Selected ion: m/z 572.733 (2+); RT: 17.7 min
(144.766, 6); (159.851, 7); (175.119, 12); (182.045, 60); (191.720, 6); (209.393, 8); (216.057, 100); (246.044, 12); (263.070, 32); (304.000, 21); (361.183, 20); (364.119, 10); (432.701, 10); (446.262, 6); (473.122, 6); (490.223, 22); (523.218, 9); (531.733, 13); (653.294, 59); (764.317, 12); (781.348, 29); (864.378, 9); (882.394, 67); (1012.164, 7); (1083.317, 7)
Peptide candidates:
* DM[Oxidation]TQYEGER, secure
Mods: oxidation on M2
Monoisotopic mass: 1143.4503 Da
Bond coverage: 6 of 8
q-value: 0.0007
From protein: Synaptic vesicle glycoprotein 2A (sv2a, E7F6Z2)
Precursor neutral mass: 1143.451 Da
Labelled peaks: 175.119 y1, 361.183 y3, 490.223 y4, 653.294 y5, 781.348 y6, 882.394 y7, 263.070 b2, 364.119 b3, 764.317 y6-NH3, 864.378 y7-H2O, 432.701 y7-H2O++

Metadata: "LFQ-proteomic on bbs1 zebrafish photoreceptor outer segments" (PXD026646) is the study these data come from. The sample material stems from Danio rerio. Conditions of this sample: material: photoreceptor outer segments (retina); genotype: wild type sibling; time: adult, 5 months; extract: sucrose gradient enriched outer segments. The protease here was trypsin. Spectra were recorded on Q Exactive HF using HCD fragmentation.